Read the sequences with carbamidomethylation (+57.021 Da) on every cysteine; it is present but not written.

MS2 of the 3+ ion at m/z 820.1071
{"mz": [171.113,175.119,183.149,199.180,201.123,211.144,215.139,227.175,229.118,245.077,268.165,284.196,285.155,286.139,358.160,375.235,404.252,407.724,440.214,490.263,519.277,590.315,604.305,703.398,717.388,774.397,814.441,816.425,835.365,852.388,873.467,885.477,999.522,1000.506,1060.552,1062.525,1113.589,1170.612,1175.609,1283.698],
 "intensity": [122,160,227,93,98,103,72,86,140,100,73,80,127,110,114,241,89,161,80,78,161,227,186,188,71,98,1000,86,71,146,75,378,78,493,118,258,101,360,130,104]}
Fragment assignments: 175.119: y1 +R | 375.235: y3 +LS | 490.263: y4 +D | 604.305: y5 +N | 717.388: y6 +I | 814.441: y7 +P | 407.724: y7^2 | 885.477: y8 +A | 1000.506: y9 +N[Deamidated] | 1113.589: y10 +L | 1170.612: y11 +G | 1283.698: y12 +L | 171.113: b2 +LG | 285.155: b3 +N | 852.388: b8 | 1062.525: b10 +PI | 1175.609: b11 +L | 835.365: b8-NH3 | 183.149: int. PI-CO | 199.180: int. IL-CO | 201.123: int. LS | 211.144: int. PI | 227.175: int. IL | 229.118: int. LN[Deamidated] | 268.165: int. GPI | 284.196: int. LLG | 286.139: int. GLN[Deamidated] | 440.214: int. PIND
Suggested sequence: LGNFEAYGPILLGLN[Deamidated]APINDLSR
How sure: very high, 99%
Next best: none close
Theoretical neutral mass: 2457.2904 Da | Explained intensity: 79% | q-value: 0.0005 | Source protein: Phosphate acetyltransferase (pta, C7GFE6) | Taxon: Roseburia intestinalis | Precursor neutral mass: 2457.299 Da

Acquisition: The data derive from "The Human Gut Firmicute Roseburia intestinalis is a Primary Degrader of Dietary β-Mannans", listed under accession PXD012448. The sample comes from Roseburia intestinalis L1-82. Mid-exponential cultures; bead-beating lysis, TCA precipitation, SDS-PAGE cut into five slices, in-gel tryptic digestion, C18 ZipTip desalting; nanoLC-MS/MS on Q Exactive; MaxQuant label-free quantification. Recorded for this sample: strain: L1-82; genome: PRJNA30005; medium: YCFA with 0.5% glucose; time: mid-exponential phase. The digesting enzyme was trypsin. Spectra from Q Exactive, fragmentation method HCD.